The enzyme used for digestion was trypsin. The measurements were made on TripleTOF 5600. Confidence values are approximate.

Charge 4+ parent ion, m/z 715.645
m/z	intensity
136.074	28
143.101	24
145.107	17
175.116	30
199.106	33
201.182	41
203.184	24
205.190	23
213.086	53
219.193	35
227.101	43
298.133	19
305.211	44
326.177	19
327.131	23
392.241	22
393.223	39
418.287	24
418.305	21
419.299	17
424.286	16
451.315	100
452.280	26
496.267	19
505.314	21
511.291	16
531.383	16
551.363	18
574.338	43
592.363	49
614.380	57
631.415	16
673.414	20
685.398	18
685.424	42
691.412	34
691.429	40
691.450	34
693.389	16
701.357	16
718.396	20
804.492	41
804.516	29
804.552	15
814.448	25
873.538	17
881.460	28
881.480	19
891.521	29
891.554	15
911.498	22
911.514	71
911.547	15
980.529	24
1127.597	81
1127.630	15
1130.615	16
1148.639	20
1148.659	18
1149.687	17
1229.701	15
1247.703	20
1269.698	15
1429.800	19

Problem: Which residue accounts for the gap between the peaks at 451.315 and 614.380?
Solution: The gap comes to 163.065. The residue that fits is tyrosine (Y), residue mass 163.063.

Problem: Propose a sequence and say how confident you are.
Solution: [iTRAQ8plex]-SLSVLSSSTVIMNPDIPEAYK[iTRAQ8plex]
Reliability: almost certain, 99%
Other possibilities: -

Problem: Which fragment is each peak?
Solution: 136.074 (imm Y), 305.211 (tag ion), 327.131 (NPD internal), 392.241 (b1), 451.315 (y1), 592.363 (b3), 614.380 (y2), 673.414 (b4-H2O), 685.424 (y3), 691.429 (b4), 804.516 (b5), 814.448 (y4), 873.538 (b6-H2O), 891.554 (b6), 911.514 (y5), 1148.639 (b9-H2O), 1247.703 (b10-H2O)

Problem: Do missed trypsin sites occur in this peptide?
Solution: No, none.

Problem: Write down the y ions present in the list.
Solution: y1, y2, y3, y4 and y5.